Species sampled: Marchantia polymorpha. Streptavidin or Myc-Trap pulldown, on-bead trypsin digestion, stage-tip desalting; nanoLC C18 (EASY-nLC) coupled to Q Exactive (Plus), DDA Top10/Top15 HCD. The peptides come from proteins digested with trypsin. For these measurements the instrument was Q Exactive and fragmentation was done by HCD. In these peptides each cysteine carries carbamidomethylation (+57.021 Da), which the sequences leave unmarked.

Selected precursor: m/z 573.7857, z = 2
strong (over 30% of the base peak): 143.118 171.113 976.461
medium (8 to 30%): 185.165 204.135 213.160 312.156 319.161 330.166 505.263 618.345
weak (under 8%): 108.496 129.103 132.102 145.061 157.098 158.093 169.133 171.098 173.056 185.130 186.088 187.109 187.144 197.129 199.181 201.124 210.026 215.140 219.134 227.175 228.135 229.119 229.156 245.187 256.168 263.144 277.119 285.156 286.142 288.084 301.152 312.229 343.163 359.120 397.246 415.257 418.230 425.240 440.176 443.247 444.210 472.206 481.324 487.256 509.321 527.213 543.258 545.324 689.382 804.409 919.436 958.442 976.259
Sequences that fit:
1. AVGDDAISVDGK: 0.99
Mass error: +0.4 ppm
Protein's organism: Marchantia polymorpha
Residues whose order the peaks leave open: A1-V2, G11-K12
Peak annotations: 204.135 y2 | 319.161 y3 | 418.230 y4 | 505.263 y5 | 618.345 y6 | 689.382 y7 | 804.409 y8 | 919.436 y9 | 976.461 y10 | 171.113 b2 | 228.135 b3 | 343.163 b4 | 129.103 y1-H2O | 187.109 y2-NH3 | 301.152 y3-H2O | 487.256 y5-H2O | 958.442 y10-H2O | 440.176 b5-H2O | 143.118 a2 | 145.061 internal-GD-CO | 157.098 internal-VG | 173.056 internal-GD | 185.130 internal-AI | 201.124 internal-IS | 288.084 internal-GDD | 359.120 internal-GDDA